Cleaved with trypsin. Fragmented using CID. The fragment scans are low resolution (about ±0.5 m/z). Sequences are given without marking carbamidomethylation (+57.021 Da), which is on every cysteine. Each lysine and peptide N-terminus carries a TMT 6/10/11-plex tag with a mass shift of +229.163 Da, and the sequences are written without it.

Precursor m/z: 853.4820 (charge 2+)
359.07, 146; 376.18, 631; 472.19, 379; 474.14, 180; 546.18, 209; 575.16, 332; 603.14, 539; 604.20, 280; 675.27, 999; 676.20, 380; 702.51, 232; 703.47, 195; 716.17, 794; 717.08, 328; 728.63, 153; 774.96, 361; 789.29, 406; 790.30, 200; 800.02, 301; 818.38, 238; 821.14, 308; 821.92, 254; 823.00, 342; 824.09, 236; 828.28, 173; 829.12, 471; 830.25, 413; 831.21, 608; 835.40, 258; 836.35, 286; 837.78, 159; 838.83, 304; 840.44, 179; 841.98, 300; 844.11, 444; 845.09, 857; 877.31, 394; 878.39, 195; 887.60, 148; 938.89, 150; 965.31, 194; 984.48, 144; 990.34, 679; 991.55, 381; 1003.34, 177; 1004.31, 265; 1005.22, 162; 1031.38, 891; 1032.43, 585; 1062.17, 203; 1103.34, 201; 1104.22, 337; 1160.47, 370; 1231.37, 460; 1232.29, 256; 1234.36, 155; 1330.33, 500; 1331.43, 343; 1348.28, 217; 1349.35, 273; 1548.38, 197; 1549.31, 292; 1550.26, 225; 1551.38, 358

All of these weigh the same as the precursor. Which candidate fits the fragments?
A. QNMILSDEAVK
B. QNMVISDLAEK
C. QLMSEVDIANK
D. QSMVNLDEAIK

Pick A, QNMILSDEAVK. Matched b and y ions per candidate: 17 for A, 10 for B, 8 for C and 6 for D.

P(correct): 0.99
Identified fragments:
359.07 y1-NH3
376.18 y1
472.19 b2
546.18 y3
575.16 a3
603.14 b3
604.20 b3 13C
675.27 y4
676.20 y4 13C
716.17 b4
717.08 b4 13C
844.11 precursor-H2O²⁺
877.31 y6
878.39 y6 13C
990.34 y7
1003.34 a7
1031.38 b7
1032.43 b7 13C
1103.34 y8
1160.47 b8
1231.37 b9
1232.29 b9 13C
1234.36 y9